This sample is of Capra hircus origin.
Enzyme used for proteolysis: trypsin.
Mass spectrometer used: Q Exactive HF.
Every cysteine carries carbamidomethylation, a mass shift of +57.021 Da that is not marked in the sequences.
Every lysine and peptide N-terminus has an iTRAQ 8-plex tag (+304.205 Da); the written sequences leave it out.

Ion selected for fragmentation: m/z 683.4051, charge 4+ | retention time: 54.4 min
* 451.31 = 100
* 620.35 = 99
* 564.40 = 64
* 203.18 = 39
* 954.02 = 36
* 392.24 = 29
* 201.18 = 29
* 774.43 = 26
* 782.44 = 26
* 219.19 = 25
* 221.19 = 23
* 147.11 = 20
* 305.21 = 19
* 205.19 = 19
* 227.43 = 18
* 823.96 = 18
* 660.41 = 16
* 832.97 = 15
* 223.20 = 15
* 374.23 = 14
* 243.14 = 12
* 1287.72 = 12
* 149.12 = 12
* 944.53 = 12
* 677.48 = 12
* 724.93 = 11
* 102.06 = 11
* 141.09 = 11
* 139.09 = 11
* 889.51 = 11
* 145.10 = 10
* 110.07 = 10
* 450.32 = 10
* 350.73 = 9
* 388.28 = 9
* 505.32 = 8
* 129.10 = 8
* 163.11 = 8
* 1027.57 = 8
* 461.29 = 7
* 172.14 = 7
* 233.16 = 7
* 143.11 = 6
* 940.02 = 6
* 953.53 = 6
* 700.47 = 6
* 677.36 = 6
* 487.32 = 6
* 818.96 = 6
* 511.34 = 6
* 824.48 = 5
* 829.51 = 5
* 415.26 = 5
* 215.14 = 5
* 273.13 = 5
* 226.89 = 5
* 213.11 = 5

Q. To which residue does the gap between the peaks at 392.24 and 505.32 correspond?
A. Gap of 113.08 observed, consistent with residue mass 113.08 for leucine or isoleucine (L/I).

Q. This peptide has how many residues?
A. The peptide is 16 residues long.

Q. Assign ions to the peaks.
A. 102.06: E immonium | 215.14: internal TL | 305.21: whole tag | 392.24: b1+ | 451.31: y1+ | 487.32: b2-H2O+ | 505.32: b2+ | 564.40: y2+ | 620.35: b3+ | 660.41: b7++ | 677.48: y3+ | 724.93: b8++ | 774.43: b5+ | 782.44: b9++ | 823.96: b10-H2O++ | 829.51: internal PGLKE | 832.97: b10++ | 889.51: b11++ | 944.53: internal PGLKED | 954.02: b12++ | 1027.57: b13++

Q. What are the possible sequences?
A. SIDPGLKEDTLEFLIK
How sure: almost certain, 99%

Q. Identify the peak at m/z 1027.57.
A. For m/z 1027.57, the assignment is b13++: the first 13 residues (SIDPGLKEDTLEF), charge 2+.

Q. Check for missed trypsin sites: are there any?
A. Missed cleavage count: 1; located after K7.

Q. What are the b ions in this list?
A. b1, b2, b3, b5, b7, b8, b9, b10, b11, b12 and b13.